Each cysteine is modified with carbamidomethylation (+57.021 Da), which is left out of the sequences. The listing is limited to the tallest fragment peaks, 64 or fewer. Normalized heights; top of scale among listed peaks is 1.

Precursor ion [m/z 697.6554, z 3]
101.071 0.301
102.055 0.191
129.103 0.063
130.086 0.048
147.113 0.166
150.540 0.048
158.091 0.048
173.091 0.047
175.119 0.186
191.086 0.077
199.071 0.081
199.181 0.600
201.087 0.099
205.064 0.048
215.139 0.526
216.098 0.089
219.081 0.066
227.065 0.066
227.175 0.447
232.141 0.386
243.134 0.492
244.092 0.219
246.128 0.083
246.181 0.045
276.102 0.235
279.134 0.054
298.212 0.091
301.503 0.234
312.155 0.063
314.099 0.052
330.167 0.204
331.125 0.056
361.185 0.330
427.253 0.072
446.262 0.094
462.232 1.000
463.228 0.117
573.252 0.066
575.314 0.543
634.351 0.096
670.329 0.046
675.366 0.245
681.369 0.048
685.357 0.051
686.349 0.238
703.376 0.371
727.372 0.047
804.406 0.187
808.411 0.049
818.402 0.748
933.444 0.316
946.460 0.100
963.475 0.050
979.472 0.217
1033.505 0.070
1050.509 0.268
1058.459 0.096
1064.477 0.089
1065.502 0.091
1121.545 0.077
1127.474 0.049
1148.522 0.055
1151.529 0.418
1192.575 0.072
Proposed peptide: LLAEENGSEDSQDQLTEGR, 99%
Mods: none
Theoretical neutral mass: 2089.9400 Da
Explained intensity: 60%
Backbone bonds with an ion: 14 of 18
Protein match: RING-type E3 ubiquitin transferase (RNF123, A0A8V1A7T1)
Position in protein: 71-89
Taxon: Gallus gallus
Stretches of unproven order: E5-G7, S8-E9
Peaks accounted for: imm. Q at 101.071 | imm. E at 102.055 | y1-NH3 at 158.091 | int AE-CO at 173.091 | y1 at 175.119 | a2 at 199.181 | int AE at 201.087 | int LT at 215.139 | int SQ at 216.098 | b2 at 227.175 | y2 at 232.141 | int EN at 244.092 | b3 at 298.212 | int DSQ at 331.125 | y3 at 361.185 | b4 at 427.253 | y4 at 462.232 | y5 at 575.314 | y6-H2O at 685.357 | y6-NH3 at 686.349 | y6 at 703.376 | b7 at 727.372 | y7 at 818.402 | y8 at 946.460 | y9 at 1033.505 | b10 at 1058.459 | b11-H2O at 1127.474 | y10 at 1148.522

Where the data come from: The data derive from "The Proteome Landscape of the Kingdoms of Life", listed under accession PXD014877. Sample details: organism: Gallus gallus; fraction: high-pH fraction 7. The protein sample was treated with trypsin for digestion. Precursors were fragmented using HCD; instrument: Q Exactive.